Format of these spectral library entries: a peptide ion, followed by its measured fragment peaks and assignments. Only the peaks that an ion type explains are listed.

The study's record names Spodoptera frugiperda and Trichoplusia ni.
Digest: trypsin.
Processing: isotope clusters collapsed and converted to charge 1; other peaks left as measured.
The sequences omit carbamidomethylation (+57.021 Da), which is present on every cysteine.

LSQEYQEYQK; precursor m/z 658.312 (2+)
129.102 -> 75 = y1-18
130.086 -> 51 = y1-17
136.076 -> 98 = imm. Y
147.113 -> 100 = y1
173.129 -> 47 = a2
183.113 -> 14 = b2-18
201.123 -> 29 = b2
257.161 -> 33 = y2-18
258.145 -> 90 = y2-17
275.171 -> 27 = y2
311.171 -> 16 = b3-18
345.140 -> 22 = internal-SQE
421.170 -> 49 = internal-QEY
438.236 -> 52 = y3
567.280 -> 39 = y4
678.311 -> 31 = y5-17
695.341 -> 28 = y5
858.398 -> 63 = y6
987.441 -> 50 = y7
1097.494 -> 40 = y8-18
1098.476 -> 20 = y8-17
1202.535 -> 11 = y9
Confidence: firm

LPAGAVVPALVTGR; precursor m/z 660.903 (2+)
141.102 -> 14 = internal-PA-28
158.093 -> 2 = y1-17
169.097 -> 18 = internal-PA
175.119 -> 7 = y1
183.149 -> 20 = a2
200.103 -> 3 = internal-AGA
211.144 -> 20 = b2
226.119 -> 21 = internal-PAG
228.134 -> 4 = internal-GAV
232.140 -> 2 = y2
264.171 -> 2 = b3-18
282.181 -> 11 = b3
297.157 -> 51 = internal-PAGA
311.208 -> 3 = a4
316.161 -> 2 = y3-17
327.203 -> 2 = internal-GAVV
333.188 -> 4 = y3
339.203 -> 6 = b4
381.250 -> 4 = internal-VPAL
382.246 -> 9 = a5
396.224 -> 37 = internal-PAGAV
410.240 -> 10 = b5
432.257 -> 3 = y4
481.313 -> 9 = a6
495.293 -> 12 = internal-PAGAVV
509.308 -> 9 = b6
545.342 -> 2 = y5
580.383 -> 2 = a7
608.376 -> 2 = b7
616.377 -> 3 = y6
696.406 -> 5 = y7-17
713.430 -> 100 = y7
795.475 -> 2 = y8-17
812.499 -> 44 = y8
911.567 -> 34 = y9
982.604 -> 11 = y10
1039.626 -> 38 = y11
1110.663 -> 42 = y12
1207.717 -> 10 = y13
Confidence: firm

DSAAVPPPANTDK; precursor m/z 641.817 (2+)
129.102 -> 18 = y1-18
130.087 -> 8 = y1-17
147.113 -> 11 = y1
159.077 -> 6 = internal-SA
185.056 -> 12 = b2-18
195.113 -> 5 = internal-PP
199.072 -> 6 = internal-TD-18
203.067 -> 6 = b2
212.103 -> 7 = internal-SAA-18
216.098 -> 6 = internal-NT
217.082 -> 11 = internal-TD
230.114 -> 7 = internal-SAA
256.093 -> 53 = b3-18
274.103 -> 62 = b3
317.146 -> 5 = a4
327.130 -> 8 = b4-18
345.141 -> 71 = b4
444.211 -> 5 = b5
645.321 -> 20 = y6
742.373 -> 50 = y7
821.410 -> 10 = y8-18
839.426 -> 100 = y8
Confidence: firm